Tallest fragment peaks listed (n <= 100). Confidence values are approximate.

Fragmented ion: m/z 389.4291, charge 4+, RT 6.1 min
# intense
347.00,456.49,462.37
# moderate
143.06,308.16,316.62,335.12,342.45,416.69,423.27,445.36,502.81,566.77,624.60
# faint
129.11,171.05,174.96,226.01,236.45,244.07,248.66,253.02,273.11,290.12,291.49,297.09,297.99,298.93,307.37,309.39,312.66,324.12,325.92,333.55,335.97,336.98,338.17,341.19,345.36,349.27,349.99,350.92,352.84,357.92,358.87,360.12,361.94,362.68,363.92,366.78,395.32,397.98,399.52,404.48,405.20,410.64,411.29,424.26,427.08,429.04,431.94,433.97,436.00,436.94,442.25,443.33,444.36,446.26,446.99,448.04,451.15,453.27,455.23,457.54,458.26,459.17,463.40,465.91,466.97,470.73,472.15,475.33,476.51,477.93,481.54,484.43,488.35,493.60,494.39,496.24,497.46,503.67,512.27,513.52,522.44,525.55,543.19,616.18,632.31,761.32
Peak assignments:
  174.96 y1 +R
  335.12 y2 +C(+57.02)
  472.15 y3 +H
  632.31 y4 +C(+57.02)
  316.62 y4²⁺
  445.36 y6²⁺ +KE
  502.81 y7²⁺ +D
  566.77 y8²⁺ +K
  308.16 b3 +GLH
  423.27 b4 +D
  290.12 b3-H2O
  143.06 a2
  462.37 b8²⁺ or y10³⁺
  424.26 b4 M+1
Rank 1: GLHDKDKEC(+57.02)HC(+57.02)R
Estimated confidence: 99%
Close rivals: none
Mods: carbamidomethylation on C9 and carbamidomethylation on C11 | Formula: C61H99N23O21S2 | Calculated mass: 1553.6827 Da | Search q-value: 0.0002 | Protein match: Extracellular sulfatase Sulf-1 (Sulf1, Q8K007) | Organism: Mus musculus | Order taken from the database: G1-H3, K7-E8

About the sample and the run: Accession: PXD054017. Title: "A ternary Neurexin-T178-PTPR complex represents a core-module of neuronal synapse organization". The study covers Mus musculus and Rattus norvegicus. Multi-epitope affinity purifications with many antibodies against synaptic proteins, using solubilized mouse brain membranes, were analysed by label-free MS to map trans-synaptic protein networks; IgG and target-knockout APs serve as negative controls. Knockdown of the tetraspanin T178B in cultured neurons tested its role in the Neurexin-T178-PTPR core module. Sample conditions: material: brain membrane fraction; treatment: affinity purification with anti-NRX1-3; method: Orbitrap Elite, CID top10. Digestion of the proteins employed trypsin. Note that fragmentation was by CID. Fragment tolerance: 0.5 m/z.